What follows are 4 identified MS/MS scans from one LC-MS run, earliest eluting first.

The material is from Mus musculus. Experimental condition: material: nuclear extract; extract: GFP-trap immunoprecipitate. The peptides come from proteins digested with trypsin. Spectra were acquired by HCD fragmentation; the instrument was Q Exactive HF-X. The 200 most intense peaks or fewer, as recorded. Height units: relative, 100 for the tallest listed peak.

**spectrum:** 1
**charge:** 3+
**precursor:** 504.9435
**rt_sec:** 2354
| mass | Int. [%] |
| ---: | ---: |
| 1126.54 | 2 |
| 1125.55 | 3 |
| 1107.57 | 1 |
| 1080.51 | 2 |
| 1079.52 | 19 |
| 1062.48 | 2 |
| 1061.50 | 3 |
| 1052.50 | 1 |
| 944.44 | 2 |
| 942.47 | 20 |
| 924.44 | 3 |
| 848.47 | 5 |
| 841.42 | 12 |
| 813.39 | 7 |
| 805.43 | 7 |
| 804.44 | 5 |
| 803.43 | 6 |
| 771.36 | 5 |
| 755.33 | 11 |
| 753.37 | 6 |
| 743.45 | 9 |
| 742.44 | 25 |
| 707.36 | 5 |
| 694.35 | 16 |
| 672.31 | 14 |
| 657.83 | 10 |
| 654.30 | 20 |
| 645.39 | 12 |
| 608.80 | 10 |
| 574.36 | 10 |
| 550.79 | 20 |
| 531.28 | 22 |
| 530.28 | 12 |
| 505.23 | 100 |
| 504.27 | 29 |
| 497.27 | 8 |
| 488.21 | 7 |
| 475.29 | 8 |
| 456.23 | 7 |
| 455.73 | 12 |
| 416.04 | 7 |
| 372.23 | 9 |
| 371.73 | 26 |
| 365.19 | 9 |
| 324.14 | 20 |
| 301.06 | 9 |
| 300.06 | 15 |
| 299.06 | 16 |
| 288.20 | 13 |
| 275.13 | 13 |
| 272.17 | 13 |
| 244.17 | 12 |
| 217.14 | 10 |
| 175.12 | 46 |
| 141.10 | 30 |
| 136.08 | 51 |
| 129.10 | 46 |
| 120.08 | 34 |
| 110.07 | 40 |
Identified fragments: y5 at 475.29, y6 at 574.36, y7 at 645.39, y8 at 742.44, y8++ at 371.73, b3 at 365.19, b6 at 672.31, b11 at 1125.55, y1-H2O at 129.10, b6-H2O at 654.30, b7-H2O at 753.37, b11-H2O at 1107.57, PAVSAA internal at 497.27, Imm-H at 110.07, Imm-Y at 136.08, y8++ isotope at 372.23, y8 isotope at 743.45
Proposed sequence: HVQYGSVPAVSAAVK (confidence 99%)

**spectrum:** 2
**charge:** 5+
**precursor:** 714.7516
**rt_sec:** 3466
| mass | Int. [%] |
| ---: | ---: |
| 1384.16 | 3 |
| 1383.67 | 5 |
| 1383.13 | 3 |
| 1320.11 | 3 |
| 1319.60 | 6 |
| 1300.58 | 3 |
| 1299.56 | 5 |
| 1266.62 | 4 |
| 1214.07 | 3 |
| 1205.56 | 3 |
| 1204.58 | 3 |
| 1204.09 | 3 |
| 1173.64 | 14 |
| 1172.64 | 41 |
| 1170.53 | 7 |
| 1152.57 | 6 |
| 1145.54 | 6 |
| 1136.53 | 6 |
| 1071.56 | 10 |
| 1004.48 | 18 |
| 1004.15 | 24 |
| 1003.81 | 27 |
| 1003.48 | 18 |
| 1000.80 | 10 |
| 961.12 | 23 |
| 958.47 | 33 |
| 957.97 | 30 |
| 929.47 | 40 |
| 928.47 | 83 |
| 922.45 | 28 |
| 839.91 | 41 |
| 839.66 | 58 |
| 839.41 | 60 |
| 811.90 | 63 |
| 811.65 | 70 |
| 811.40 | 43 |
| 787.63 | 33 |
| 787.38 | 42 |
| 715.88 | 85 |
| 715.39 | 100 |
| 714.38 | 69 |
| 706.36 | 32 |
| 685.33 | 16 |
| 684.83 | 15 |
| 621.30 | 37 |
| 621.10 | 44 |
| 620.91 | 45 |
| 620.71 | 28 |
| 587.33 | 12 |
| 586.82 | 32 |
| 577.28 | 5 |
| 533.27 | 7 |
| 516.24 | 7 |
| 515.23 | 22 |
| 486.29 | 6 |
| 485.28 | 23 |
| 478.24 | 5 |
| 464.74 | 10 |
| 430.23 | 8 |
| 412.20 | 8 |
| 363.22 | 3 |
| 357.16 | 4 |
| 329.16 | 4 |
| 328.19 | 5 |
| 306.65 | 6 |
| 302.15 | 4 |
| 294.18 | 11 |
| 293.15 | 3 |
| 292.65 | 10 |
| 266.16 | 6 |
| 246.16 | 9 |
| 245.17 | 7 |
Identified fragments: y4 at 430.23, y9 at 928.47, y9++ at 464.74, y10++ at 533.27, y11 at 1152.57, y27+++ at 1003.48, b3 at 328.19, b16++ at 922.45, b17++ at 957.97, y9 isotope at 929.47, b17++ isotope at 958.47, y27+++ isotope at 1003.81, y27+++ 2nd isotope at 1004.15, y27+++ 3rd isotope at 1004.48
Proposed sequence: VVEPHKDLDSSRFFGEALEFNSHPSNSIGEPK (confidence 90%)

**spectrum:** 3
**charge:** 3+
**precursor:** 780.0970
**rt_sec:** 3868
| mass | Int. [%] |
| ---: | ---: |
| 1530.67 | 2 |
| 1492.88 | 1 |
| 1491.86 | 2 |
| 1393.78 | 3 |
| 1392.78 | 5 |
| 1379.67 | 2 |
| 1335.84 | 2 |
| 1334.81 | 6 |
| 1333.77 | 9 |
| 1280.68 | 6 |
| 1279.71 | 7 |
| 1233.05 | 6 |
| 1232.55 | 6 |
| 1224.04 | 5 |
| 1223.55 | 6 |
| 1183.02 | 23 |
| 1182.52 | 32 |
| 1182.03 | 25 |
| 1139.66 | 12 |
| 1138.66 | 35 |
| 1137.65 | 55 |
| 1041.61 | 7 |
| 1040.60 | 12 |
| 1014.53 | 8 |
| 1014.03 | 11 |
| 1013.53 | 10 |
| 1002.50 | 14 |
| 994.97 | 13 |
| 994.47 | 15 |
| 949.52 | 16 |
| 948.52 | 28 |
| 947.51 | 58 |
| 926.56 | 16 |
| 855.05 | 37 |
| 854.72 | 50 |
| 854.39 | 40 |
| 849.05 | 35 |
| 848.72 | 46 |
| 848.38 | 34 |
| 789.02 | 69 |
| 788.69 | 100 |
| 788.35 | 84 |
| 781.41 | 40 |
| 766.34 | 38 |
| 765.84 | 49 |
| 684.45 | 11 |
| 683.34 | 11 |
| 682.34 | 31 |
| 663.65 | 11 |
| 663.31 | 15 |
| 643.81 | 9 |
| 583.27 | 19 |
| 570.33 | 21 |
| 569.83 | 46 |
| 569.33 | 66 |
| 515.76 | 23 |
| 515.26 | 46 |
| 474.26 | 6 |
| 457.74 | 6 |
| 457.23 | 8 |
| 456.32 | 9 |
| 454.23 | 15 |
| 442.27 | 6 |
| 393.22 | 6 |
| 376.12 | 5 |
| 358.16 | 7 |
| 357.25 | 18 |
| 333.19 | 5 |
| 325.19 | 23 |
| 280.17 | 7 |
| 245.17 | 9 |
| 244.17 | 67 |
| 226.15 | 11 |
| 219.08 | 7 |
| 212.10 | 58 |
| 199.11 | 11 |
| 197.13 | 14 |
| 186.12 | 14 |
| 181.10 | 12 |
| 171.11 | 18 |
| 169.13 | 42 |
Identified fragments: y3 at 393.22, y8 at 947.51, y8++ at 474.26, y11 at 1279.71, y12 at 1392.78, y13 at 1491.86, y18++ at 1013.53, b4 at 442.27, y8 isotope at 948.52, y8 2nd isotope at 949.52, y18++ isotope at 1014.03, y18++ 2nd isotope at 1014.53, y12 isotope at 1393.78
Proposed sequence: ALKEANGYVLFGKPMVVQFAR (confidence 90%)

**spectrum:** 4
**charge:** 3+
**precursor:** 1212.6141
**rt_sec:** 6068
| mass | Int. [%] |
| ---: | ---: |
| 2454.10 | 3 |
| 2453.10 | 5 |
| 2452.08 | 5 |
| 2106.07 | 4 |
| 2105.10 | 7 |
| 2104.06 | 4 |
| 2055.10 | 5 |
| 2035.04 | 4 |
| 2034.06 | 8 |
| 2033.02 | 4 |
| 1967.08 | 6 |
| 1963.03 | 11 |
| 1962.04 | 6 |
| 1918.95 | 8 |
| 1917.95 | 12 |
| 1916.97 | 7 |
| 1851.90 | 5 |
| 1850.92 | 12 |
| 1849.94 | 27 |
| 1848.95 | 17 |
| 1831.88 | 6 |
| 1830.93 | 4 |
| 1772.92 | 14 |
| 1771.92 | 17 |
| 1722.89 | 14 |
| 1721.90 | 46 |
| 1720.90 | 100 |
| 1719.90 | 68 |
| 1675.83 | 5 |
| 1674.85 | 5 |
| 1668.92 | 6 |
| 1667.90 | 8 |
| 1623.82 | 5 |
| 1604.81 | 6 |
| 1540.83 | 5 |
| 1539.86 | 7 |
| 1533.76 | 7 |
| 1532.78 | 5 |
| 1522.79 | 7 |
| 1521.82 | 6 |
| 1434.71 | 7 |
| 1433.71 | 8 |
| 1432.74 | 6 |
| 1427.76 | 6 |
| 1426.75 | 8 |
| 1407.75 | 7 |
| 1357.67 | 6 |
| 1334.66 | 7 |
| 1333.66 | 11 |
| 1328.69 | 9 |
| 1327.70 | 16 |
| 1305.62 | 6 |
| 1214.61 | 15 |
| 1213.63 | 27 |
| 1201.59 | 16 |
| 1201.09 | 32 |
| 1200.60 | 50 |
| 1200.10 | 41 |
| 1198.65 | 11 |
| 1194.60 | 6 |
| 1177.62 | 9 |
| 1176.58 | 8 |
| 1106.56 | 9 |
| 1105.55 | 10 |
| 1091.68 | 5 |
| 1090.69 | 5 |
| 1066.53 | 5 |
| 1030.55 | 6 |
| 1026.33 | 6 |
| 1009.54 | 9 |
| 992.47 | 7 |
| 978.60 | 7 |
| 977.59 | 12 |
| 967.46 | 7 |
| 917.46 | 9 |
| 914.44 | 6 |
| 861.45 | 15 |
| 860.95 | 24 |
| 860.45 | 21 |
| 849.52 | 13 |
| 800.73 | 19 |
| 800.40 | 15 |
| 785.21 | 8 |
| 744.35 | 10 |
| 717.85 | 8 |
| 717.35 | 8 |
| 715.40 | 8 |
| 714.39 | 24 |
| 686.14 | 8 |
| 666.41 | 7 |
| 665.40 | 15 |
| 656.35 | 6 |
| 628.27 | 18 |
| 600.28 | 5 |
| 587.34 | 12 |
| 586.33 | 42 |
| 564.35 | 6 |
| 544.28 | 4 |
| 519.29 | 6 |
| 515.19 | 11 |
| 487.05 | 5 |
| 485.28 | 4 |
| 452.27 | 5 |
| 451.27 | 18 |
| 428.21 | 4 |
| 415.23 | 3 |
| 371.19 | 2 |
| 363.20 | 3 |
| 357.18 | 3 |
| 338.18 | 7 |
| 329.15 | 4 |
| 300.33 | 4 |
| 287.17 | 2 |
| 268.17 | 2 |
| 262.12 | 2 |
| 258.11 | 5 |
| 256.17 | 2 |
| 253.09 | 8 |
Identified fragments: y2 at 338.18, y3 at 451.27, y4 at 564.35, y5 at 665.40, y7 at 849.52, y8 at 977.59, y13 at 1521.82, y15 at 1719.90, y15++ at 860.45, y16 at 1848.95, y17 at 1962.04, y18 at 2033.02, y19 at 2104.06, b3 at 287.17, b4 at 415.23, b5 at 544.28, b7 at 744.35, b9 at 992.47, b10 at 1105.55, b11 at 1176.58, b13 at 1433.71, b13++ at 717.35, b14 at 1532.78, b16 at 1674.85, b18 at 1916.97, y14-H2O at 1604.81, y16-H2O at 1830.93, y16-NH3 at 1831.88, AAL internal at 256.17, AQE internal at 329.15, QEV internal at 357.18, EVAA internal at 371.19, AQEV internal at 428.21, y3 isotope at 452.27, y5 isotope at 666.41, b13++ isotope at 717.85, y15++ isotope at 860.95, y15++ 2nd isotope at 861.45, b10 isotope at 1106.56, b13 isotope at 1434.71, y15 isotope at 1720.90, y15 2nd isotope at 1721.90, y15 3rd isotope at 1722.89, y17 isotope at 1963.03
Proposed sequence: TGKQEEAFTLAQEVAALEPTDDNSLQALTILYR (confidence 99%)